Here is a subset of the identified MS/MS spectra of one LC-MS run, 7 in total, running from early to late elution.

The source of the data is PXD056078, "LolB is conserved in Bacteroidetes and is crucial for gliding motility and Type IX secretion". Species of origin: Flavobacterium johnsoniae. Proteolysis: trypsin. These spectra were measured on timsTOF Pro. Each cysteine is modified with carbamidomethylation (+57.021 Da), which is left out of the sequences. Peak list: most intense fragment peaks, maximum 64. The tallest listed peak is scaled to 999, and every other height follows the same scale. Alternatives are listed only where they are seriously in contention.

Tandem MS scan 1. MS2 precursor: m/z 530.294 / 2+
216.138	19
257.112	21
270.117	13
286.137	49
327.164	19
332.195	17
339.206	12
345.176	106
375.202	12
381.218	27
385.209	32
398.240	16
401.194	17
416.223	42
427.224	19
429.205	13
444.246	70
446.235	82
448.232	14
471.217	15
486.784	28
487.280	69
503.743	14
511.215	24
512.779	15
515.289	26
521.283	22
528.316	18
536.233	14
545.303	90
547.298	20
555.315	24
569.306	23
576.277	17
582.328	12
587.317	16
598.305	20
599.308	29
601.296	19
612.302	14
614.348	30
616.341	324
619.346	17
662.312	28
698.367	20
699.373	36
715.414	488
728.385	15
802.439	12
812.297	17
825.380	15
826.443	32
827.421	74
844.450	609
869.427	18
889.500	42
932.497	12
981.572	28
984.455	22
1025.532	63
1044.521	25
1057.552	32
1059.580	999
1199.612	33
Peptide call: SKEVAVNGQK - high
Matched intensity: 76%
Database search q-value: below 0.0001
Species: Flavobacterium johnsoniae
Ion assignments: 216.138 (b2) | 327.164 (b3-H2O) | 332.195 (y3) | 345.176 (b3) | 427.224 (b4-NH3) | 429.205 (y4-NH3) | 444.246 (b4) | 446.235 (y4) | 448.232 (b9-H2O²⁺) | 486.784 (y9²⁺) | 515.289 (b5) | 521.283 (p-H2O²⁺) | 545.303 (y5) | 599.308 (y6-NH3) | 614.348 (b6) | 616.341 (y6) | 715.414 (y7) | 728.385 (b7) | 826.443 (y8-H2O) | 827.421 (y8-NH3) | 844.450 (y8) | 1059.580 (p)

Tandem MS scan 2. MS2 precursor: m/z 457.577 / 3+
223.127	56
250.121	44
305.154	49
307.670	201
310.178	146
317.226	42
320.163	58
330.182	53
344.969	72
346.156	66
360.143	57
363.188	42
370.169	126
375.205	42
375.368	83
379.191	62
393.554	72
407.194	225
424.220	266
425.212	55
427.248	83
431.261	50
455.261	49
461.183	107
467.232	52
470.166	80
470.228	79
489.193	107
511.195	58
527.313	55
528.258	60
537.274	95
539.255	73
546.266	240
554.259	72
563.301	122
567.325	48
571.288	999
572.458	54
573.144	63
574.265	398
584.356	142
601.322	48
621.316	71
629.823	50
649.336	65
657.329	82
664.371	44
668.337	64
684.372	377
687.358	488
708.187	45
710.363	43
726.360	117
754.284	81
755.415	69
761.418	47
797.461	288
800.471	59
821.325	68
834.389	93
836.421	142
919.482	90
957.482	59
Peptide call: LDKGCLIFNYK - high
Matched intensity: 49%
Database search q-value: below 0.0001
Ion assignments: 310.178 (y2) | 346.156 (internal KGC) | 375.205 (internal IFN) | 407.194 (y3-NH3) | 424.220 (y3) | 461.183 (internal DKGC) | 554.259 (y4-NH3) | 563.301 (y9-NH3²⁺) | 571.288 (y4) | 574.265 (b5) | 684.372 (y5) | 687.358 (b6) | 797.461 (y6) | 957.482 (y7)

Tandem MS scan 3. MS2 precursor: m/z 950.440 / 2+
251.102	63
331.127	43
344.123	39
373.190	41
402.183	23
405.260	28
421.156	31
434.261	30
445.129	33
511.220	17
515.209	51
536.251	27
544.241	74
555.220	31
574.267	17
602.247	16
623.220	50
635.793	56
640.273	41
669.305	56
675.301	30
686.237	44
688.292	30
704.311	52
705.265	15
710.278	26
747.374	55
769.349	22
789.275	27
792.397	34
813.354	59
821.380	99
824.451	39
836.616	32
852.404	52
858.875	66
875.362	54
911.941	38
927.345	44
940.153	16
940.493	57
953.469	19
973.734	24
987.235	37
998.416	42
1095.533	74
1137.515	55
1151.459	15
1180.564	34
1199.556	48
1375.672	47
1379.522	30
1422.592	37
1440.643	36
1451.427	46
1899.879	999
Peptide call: MQLSNEEEDYNLSLSK - fairly high
Matched intensity: 5%
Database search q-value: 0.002
Ion assignments: 373.190 (b3) | 434.261 (y4) | 574.267 (b5) | 824.451 (y7) | 1440.643 (y12)

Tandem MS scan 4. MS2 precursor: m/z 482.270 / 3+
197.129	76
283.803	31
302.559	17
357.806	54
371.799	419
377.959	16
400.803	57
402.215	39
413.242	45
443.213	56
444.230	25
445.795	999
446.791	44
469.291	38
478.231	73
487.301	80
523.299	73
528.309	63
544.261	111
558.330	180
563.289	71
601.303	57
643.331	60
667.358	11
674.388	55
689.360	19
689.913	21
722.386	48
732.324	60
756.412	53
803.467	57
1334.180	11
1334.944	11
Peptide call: LVTEAELMAQIAR - fairly high
Matched intensity: 14%
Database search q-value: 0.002
Species: Flavobacterium johnsoniae
Ion assignments: 469.291 (y4-H2O) | 487.301 (y4) | 558.330 (y5) | 643.331 (b6) | 756.412 (b7)

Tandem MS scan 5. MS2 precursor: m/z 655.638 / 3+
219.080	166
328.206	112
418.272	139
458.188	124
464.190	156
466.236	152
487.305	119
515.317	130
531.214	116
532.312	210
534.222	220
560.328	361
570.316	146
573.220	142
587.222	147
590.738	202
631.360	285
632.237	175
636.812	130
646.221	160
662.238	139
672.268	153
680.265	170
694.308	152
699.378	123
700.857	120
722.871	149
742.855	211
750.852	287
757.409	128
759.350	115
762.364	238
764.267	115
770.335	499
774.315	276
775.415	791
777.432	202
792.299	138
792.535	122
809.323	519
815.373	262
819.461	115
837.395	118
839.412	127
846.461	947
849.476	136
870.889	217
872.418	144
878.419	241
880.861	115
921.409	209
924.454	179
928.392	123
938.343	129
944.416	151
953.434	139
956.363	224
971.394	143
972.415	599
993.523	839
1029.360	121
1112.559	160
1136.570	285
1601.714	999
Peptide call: FMATDNEYFADEIGTLK - fairly high
Matched intensity: 25%
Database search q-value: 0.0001
Species: Flavobacterium johnsoniae
Ion assignments: 418.272 (y4) | 680.265 (b6) | 757.409 (y7-H2O) | 775.415 (y7) | 792.299 (b7-NH3) | 809.323 (b7) | 846.461 (y8) | 993.523 (y9)

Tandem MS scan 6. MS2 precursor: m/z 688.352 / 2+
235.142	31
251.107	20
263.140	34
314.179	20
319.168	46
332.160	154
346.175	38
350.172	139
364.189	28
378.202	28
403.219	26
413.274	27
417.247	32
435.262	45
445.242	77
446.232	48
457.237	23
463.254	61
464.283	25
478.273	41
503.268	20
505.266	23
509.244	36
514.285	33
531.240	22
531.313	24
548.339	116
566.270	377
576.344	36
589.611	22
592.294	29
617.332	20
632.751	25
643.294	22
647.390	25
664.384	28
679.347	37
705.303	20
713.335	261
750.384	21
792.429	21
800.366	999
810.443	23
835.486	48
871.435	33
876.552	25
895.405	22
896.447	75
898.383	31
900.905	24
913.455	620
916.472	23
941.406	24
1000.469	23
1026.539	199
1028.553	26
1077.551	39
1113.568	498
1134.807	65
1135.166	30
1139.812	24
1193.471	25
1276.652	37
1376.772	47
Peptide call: YVITDFYKNGR - fairly high
Matched intensity: 13%
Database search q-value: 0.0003
Species: Flavobacterium johnsoniae
Ion assignments: 235.142 (a2) | 263.140 (b2) | 592.294 (b5) | 679.347 (p-H2O²⁺) | 1000.469 (y8) | 1113.568 (y9)

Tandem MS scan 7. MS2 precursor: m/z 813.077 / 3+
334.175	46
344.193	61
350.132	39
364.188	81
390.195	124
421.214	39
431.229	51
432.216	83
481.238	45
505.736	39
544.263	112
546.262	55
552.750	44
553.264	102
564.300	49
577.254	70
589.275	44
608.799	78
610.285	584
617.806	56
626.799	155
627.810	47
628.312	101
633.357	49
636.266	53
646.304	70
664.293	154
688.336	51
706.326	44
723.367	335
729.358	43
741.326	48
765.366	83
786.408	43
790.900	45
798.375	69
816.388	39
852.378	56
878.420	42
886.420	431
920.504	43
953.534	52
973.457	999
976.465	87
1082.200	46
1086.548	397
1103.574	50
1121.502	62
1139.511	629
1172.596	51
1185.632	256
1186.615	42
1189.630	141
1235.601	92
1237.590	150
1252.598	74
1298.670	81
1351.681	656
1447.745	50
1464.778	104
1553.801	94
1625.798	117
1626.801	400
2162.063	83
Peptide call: FTLNSTTSTGEIVISYLGYENK - fairly high
Matched intensity: 62%
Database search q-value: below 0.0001
Species: Flavobacterium johnsoniae
Ion assignments: 334.175 (internal YLG) | 344.193 (b3-H2O) | 350.132 (internal GYE) | 364.188 (internal ISY) | 390.195 (y3) | 546.262 (b5-NH3) | 553.264 (y4) | 610.285 (y5) | 723.367 (y6) | 765.366 (b7) | 886.420 (y7) | 973.457 (y8) | 1086.548 (y9) | 1121.502 (b11-H2O) | 1139.511 (b11) | 1185.632 (y10) | 1235.601 (b12-NH3) | 1252.598 (b12) | 1351.681 (b13) | 1447.745 (b14-NH3) | 1464.778 (b14)